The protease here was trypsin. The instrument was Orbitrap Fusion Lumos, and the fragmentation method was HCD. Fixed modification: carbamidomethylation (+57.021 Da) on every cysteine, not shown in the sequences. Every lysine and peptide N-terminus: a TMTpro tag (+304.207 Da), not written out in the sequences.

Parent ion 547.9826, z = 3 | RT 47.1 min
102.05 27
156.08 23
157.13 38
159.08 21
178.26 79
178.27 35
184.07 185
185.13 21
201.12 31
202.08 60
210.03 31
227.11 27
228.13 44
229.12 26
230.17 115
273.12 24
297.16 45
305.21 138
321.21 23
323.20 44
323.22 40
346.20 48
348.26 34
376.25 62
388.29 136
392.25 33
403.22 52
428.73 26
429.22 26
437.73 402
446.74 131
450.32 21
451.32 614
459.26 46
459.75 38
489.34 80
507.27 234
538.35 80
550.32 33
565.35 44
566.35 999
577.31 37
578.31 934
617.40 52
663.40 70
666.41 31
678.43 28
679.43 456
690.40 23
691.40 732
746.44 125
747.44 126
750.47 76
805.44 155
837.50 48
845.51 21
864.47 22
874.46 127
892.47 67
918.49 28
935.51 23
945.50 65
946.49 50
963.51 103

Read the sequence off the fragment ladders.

With a charge of 3+, the precursor at m/z 547.9826 amounts to 1640.926 Da as a neutral molecule.

From a start of water plus a proton (19.018), the y ions read from the C-terminal end:
y1 451.32: +432.30 = K(+304.21)
y2 566.35: +115.03 = D
y3 679.43: +113.08 = L/I
y4 750.47: +71.04 = A
y5 837.50: +87.03 = S
What is left from the last y ion to MH+: 804.43 = a gap that this step does not resolve

b series, reading in from the N-terminus, initial value a proton (1.007):
b1 392.25: +391.24 = S with the terminal +304.21
b2 507.27: +115.02 = D
b3 578.31: +71.04 = A
b4 691.40: +113.09 = L/I
b5 805.44: +114.04 = N
b6 892.47: +87.03 = S
b7 963.51: +71.04 = A
From the end of the b ladder to the whole peptide (MH+, less water): 660.41 = a gap that this step does not resolve

Spectrum assigned to SDALNSAIDK (calc. 1640.923 Da). Note that the steps do not separate L from I.

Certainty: 0.99
Interpreted peaks: y(2) at 566.35, b(3) at 578.31, b(4) at 691.40, y(1) at 451.32, y(3) at 679.43, b(2) at 507.27, int NS-H2O at 184.07, b(5) at 805.44, tag ion at 305.21, b(6)-H2O at 874.46, b(7) at 963.51, y(4) at 750.47, a(4) at 663.40, b(6) at 892.47, b(7)-H2O at 945.50, int NS at 202.08, b(7)-NH3 at 946.49, y(5) at 837.50, int LN at 228.13, int AL-CO at 157.13, b(1) at 392.25, a(3) at 550.32, int ID-CO at 201.12, int ID at 229.12, int NSA at 273.12, a(7) at 935.51, a(6) at 864.47, int SA at 159.08, int AL at 185.13
Probable co-eluting peptide: ALQEVEQSK, charge 3, m/z 547.32; its peaks: b(2) at 489.34, y(2) at 538.35, b(3) at 617.40, y(3) at 666.41, b(4) at 746.44, b(5) at 845.51